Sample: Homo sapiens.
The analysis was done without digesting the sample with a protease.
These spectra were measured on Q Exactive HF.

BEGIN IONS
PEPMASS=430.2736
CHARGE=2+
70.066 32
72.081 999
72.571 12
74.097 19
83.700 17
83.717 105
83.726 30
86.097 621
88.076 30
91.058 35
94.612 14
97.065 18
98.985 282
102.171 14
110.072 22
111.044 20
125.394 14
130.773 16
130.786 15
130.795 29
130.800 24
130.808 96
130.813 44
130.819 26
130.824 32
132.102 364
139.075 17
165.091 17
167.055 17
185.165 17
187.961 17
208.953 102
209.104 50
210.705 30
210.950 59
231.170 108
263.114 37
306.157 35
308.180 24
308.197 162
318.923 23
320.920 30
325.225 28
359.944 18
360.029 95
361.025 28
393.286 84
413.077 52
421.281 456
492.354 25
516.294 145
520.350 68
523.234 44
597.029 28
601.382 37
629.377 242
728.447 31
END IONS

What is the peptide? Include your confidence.
AHPPLLVL (0.95)

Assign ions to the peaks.
70.066 Imm-P, 72.081 Imm-V, 86.097 Imm-L/I, 110.072 Imm-H, 132.102 y1+, 209.104 b2+, 231.170 y2+, 306.157 b3+, 308.197 PPL internal, 421.281 PPLL internal, 516.294 b5+, 520.350 PPLLV internal, 601.382 a6+, 629.377 b6+, 728.447 b7+

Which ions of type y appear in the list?
y1 and y2.

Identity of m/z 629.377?
m/z 629.377 corresponds to b6+, i.e. the first 6 residues (AHPPLL), charge 1+.